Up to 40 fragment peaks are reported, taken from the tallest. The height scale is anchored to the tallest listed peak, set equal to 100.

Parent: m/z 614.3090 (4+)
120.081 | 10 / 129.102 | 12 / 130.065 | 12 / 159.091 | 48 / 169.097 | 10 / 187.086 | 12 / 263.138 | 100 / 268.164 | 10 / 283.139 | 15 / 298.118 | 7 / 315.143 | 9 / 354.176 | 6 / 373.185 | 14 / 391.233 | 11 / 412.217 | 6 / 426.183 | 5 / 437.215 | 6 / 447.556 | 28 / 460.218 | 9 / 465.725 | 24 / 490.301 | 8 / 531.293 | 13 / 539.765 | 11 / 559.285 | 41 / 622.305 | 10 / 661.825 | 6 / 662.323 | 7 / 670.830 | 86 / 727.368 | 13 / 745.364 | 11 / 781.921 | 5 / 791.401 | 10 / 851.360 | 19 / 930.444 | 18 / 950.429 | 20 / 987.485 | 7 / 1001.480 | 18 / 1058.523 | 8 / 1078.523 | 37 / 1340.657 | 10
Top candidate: PAVSGFWQGALPGQAGTSHDVKPF, 99%
Modifications: none; Precursor error: -2.4 ppm; Matched intensity: 73%; Backbone bonds with an ion: 15 of 23; Protein match: Transcriptional enhancer factor TEF-3 (TEAD4, Q15561); Protein positions: 157-180; Order not fixed by the main ion series: P1-A2, S4-G5, G13-Q14, G16-D20, P23-F24
Fragment ions: [(120.08, "imm. F"), (159.09, "imm. W"), (169.10, "b(2)"), (263.14, "y(2)"), (268.16, "b(3)"), (283.14, "internal PGQ"), (315.14, "internal WQ"), (354.18, "internal PGQA"), (391.23, "y(3)"), (412.22, "b(5)"), (447.56, "y(13)+++"), (490.30, "y(4)"), (531.29, "a(6)"), (559.29, "b(6)"), (622.31, "y(12)++"), (661.83, "y(13)-H2O++"), (662.32, "y(13)-NH3++"), (670.83, "y(13)++"), (727.37, "y(14)++"), (745.36, "b(7)"), (791.40, "y(16)++"), (930.44, "b(9)"), (987.49, "y(9)"), (1001.48, "b(10)"), (1058.52, "y(10)"), (1340.66, "y(13)")]

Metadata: The sample was obtained from Homo sapiens. Precursor fragmentation: HCD.